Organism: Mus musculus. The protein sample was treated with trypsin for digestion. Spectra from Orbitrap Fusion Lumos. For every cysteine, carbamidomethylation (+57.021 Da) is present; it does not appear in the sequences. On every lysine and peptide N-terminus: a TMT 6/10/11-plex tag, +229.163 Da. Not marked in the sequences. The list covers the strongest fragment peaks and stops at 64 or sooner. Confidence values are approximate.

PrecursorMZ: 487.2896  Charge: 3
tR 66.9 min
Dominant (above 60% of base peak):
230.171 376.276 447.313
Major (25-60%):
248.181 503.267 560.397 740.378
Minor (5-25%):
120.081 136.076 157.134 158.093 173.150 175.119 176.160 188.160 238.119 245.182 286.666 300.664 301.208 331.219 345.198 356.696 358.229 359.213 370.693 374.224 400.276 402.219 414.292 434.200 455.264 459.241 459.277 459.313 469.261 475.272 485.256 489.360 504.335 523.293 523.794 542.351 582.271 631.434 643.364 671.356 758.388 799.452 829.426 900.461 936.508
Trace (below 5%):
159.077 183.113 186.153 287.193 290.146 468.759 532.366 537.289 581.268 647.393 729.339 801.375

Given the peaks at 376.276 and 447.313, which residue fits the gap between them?
Difference 71.037, in line with alanine (A) (residue mass 71.037).

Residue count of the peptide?
The peptide is 11 residues long.

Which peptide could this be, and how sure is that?
GDTPASAALAK
Confidence: near certain
Next best: none in contention

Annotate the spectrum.
159.077 AS internal; 230.171 tag ion; 287.193 b1; 374.224 a2; 376.276 y1; 402.219 b2; 447.313 y2; 475.272 a3; 485.256 b3-H2O; 503.267 b3; 560.397 y3; 631.434 y4; 643.364 a5; 671.356 b5; 740.378 b6-H2O; 758.388 b6; 829.426 b7; 900.461 b8

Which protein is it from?
MICOS complex subunit MIC60 (Immt, E9Q800), residues 133 to 143.

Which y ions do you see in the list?
y1, y2, y3 and y4.